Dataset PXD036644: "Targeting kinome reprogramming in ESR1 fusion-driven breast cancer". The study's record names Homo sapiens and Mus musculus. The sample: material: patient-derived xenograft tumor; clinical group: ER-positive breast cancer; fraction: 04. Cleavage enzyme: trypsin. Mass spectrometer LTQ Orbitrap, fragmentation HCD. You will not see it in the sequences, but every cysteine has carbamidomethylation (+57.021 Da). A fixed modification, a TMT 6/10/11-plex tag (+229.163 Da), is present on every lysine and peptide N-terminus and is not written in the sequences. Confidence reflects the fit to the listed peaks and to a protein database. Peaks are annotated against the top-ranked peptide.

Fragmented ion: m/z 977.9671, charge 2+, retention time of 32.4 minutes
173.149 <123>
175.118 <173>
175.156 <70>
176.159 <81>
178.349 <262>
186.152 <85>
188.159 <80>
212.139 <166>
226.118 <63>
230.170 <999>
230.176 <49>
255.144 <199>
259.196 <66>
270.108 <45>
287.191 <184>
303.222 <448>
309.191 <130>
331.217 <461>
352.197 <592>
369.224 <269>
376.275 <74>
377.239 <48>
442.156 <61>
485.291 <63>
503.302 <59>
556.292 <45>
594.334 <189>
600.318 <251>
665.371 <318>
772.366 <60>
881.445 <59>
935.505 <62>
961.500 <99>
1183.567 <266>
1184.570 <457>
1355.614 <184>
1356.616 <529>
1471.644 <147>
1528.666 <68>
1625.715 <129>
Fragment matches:
ion	m/z
y1	175.12
y3	369.22
y5	594.33
y6	665.37
y8	881.45
y12	1183.57
y14	1355.61
b1	331.22
b3	485.29
b4	600.32
b6	772.37
y2-NH3	255.14
y3-NH3	352.20
a1	303.22
internal PQ	226.12
internal PGN(deam)	270.11
internal PGN(deam)GD	442.16
intact tag	230.17
Shortlist:
1) TPGN(deam)GDGGSTSEAPQPPR - very high, 99%
PTMs: deamidation on N4
Formula: C77[13C]4H128N23[15N]O32
Precursor error: -1.8 ppm
Share of listed intensity explained: 61%
Bond coverage: 9 of 17
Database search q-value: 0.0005
Protein's organism: Homo sapiens